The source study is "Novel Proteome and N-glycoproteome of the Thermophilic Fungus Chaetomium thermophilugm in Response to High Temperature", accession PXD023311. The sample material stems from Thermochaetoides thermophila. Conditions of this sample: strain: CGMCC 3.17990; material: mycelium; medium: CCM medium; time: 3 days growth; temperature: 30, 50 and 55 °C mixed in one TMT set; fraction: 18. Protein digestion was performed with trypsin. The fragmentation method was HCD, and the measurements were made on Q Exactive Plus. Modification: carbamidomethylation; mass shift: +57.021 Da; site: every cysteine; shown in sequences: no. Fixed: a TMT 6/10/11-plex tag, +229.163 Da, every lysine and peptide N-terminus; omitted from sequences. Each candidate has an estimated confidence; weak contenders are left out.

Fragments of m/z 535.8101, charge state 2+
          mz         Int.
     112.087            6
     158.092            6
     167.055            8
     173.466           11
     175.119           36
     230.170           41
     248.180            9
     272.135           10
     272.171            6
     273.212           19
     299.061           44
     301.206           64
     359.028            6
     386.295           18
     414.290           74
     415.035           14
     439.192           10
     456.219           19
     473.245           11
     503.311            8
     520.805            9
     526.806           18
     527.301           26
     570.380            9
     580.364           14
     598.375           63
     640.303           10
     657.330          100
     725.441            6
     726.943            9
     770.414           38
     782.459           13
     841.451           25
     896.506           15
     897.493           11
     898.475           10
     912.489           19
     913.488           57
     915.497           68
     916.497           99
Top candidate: ALPSPSNR (prob. 99%)
Chemical formula: C43[13C]4H80N13[15N]O14 | Theoretical neutral mass: 1069.6083 Da | Intensity explained: 59% | Bond coverage: 5 of 7 | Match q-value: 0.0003 | Protein: GAF domain-containing protein (CTHT_0052430, G0SDN7) | Position in protein: 61-68 | Order not fixed by the main ion series: P3-S4, P5-S6
Matched peaks: 112.087 immonium R-NH3; 158.092 y1-NH3; 175.119 y1; 230.170 cleaved tag; 272.135 y2-NH3; 273.212 a1; 301.206 b1; 386.295 a2; 414.290 b2; 456.219 y4-NH3; 473.245 y4; 526.806 parent-H2O^2; 527.301 parent-NH3^2; 570.380 a4; 580.364 b4-H2O; 598.375 b4; 640.303 y6-NH3; 657.330 y6; 770.414 y7; 782.459 b6; 896.506 b7